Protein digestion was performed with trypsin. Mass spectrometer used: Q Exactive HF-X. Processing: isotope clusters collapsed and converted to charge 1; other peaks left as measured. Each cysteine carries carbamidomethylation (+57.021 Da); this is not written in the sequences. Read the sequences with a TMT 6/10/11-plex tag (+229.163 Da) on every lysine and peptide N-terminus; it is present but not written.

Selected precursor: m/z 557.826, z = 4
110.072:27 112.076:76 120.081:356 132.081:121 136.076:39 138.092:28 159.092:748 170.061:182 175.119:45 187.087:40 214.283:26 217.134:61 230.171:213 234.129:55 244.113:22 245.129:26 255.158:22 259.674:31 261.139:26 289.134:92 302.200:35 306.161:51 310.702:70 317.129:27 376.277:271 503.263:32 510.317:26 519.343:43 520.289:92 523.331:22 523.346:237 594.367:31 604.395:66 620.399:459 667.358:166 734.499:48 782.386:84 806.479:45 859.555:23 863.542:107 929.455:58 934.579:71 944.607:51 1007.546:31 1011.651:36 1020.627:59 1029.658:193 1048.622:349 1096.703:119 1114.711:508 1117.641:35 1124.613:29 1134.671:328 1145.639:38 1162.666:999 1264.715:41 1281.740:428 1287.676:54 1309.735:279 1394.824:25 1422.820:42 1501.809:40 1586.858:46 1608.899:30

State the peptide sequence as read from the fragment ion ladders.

With m/z 557.826 and charge 4+, the precursor has a neutral mass of 2227.275 Da.

y series, read from the C-terminus, starting from water plus a proton (19.018):
y1 376.277: +357.259 = K(+229.16)
y2 523.346: +147.069 = F
y3 620.399: +97.053 = P
y4 806.479: +186.080 = W
Last y -> MH+ (whole peptide): 1421.80 = residues left unassigned

In the b series, reading runs from the N-terminus and begins at a proton (1.007):
b2 734.499: +733.492 = a gap that may be F + K(+229.16), after taking off the terminal +229.16 (this step gives no order)
b3 863.542: +129.043 = E
b4 934.579: +71.037 = A
b5 1048.622: +114.043 = N
b6 1162.666: +114.044 = N
b7 1309.735: +147.069 = F
b8 1422.820: +113.085 = L/I
b9 1608.899: +186.079 = W
Difference between MH+ less water and the last b ion: 601.37 = residues left unassigned

These steps get as far as [733.492 Da]EANNFLWPFK, leaving the gaps open. Each L may be isoleucine.

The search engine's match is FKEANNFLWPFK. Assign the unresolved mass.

733.492: (tmt)-FK(tmt), 733.489 by calculation
The peptide's calculated mass is 2227.276 Da.

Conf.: 0.99
Explained peaks: [(376.277, "y1"), (523.346, "y2"), (620.399, "y3"), (310.702, "y3^2"), (806.479, "y4"), (734.499, "b2"), (863.542, "b3"), (934.579, "b4"), (1048.622, "b5"), (1162.666, "b6"), (1309.735, "b7"), (1422.820, "b8"), (1608.899, "b9"), (1145.639, "b6-NH3"), (1020.627, "a5"), (1134.671, "a6"), (1281.740, "a7"), (1394.824, "a8"), (217.134, "int. PF-CO"), (245.129, "int. PF"), (120.081, "imm. F"), (159.092, "imm. W"), (230.171, "whole tag")]